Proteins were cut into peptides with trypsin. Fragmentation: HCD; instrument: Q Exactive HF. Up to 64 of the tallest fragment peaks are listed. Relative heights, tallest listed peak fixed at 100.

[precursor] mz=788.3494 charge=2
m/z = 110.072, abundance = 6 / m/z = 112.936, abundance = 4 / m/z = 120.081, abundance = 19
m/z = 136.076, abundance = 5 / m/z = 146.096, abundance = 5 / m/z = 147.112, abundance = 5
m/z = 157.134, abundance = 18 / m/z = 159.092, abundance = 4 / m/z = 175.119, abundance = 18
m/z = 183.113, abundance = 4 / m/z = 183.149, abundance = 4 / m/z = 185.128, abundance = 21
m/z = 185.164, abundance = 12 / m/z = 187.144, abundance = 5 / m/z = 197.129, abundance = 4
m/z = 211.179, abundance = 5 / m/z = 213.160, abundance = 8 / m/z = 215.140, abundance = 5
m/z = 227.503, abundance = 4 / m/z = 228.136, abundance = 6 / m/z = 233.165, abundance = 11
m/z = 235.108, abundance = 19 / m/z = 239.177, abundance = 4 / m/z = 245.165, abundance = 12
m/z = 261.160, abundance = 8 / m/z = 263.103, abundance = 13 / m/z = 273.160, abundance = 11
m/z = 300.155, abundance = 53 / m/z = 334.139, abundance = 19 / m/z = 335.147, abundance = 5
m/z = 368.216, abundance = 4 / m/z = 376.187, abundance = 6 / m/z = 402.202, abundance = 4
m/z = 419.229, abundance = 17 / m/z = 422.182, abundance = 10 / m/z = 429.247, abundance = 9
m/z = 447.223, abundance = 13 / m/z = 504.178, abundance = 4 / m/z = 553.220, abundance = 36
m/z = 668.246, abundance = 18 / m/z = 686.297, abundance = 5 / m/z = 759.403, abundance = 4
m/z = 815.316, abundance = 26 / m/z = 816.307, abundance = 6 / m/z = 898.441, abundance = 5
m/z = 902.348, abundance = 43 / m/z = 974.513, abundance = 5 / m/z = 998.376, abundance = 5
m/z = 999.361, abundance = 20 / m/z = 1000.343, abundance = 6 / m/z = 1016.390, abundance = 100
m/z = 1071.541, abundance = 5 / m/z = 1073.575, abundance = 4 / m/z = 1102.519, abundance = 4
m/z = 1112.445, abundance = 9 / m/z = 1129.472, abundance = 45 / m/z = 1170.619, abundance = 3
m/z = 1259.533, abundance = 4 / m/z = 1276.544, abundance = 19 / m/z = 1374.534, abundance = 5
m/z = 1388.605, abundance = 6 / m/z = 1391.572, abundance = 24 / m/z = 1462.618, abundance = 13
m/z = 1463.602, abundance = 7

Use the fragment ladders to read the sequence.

The neutral mass calculated from the precursor m/z 788.3494 and charge 2+ is 1574.684 Da.

y fragments, read from the C-terminus, starting with one water and one proton (19.018):
y1 175.119: +156.101 = R
y2 335.147: +160.028 = C(+57.02)
y3 422.182: +87.035 = S
y4 553.220: +131.038 = M
y5 668.246: +115.026 = D
y6 815.316: +147.070 = F
y7 902.348: +87.032 = S
y8 1016.390: +114.042 = N
y9 1129.472: +113.082 = L/I
y10 1276.544: +147.072 = F
y11 1391.572: +115.028 = D
y12 1462.618: +71.046 = A
Whole peptide (MH+) minus the last y ion: 113.07 = L/I

b series read N-terminus first; origin at a proton (1.007):
b2 185.128: +184.121 = a gap, perhaps A + L/I
b3 300.155: +115.027 = D
b4 447.223: +147.068 = F

Peptide matched to the spectrum: IADFLNSFDMSC(cam)R, computed mass 1574.686 Da. The mass differences alone cannot distinguish L from I.

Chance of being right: 99%
Peak annotations: {"y8": 1016.390, "b3": 300.155, "y9": 1129.472, "y7": 902.348, "y4": 553.220, "y6": 815.316, "y11": 1391.572, "b2": 185.128, "y8-NH3": 999.361, "y10": 1276.544, "internal ADF": 334.139, "internal SF": 235.108, "immonium F": 120.081, "a2": 157.134, "y5": 668.246, "y1": 175.119, "a4": 419.229, "y12": 1462.618, "b4": 447.223, "internal DF": 263.103, "internal FL-CO": 233.165, "y3": 422.182, "y9-NH3": 1112.445, "internal FL": 261.160, "internal LN": 228.136, "internal DFL": 376.187, "y2": 335.147, "y11-NH3": 1374.534, "y8-H2O": 998.376}